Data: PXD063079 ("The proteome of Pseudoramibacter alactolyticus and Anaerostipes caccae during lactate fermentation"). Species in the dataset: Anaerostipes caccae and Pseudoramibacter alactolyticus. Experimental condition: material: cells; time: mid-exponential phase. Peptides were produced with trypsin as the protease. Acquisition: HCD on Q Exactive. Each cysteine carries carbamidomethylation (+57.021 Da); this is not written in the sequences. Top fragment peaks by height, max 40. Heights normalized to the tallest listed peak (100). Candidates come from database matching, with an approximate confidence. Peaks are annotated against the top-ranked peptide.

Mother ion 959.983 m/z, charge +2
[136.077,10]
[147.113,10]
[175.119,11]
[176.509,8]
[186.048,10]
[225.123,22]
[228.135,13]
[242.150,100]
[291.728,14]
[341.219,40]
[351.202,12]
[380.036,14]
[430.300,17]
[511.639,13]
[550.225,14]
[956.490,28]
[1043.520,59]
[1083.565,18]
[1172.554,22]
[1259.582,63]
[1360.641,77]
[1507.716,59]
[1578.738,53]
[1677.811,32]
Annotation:
- y1, 147.113
- y9, 956.490
- y10, 1043.520
- y11, 1172.554
- y12, 1259.582
- y13, 1360.641
- y14, 1507.716
- y15, 1578.738
- y16, 1677.811
- b2, 242.150
- b3, 341.219
- b2-NH3, 225.123
- internal QV, 228.135
- immonium Y, 136.077
Peptide call: LQVAFTSESGSQYGFAVK (prob. 0.99)
Modifications: none; Formula: C87H131N21O28; Calculated mass: 1917.9472 Da; Explained intensity: 82%; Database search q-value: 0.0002; Species: Anaerostipes caccae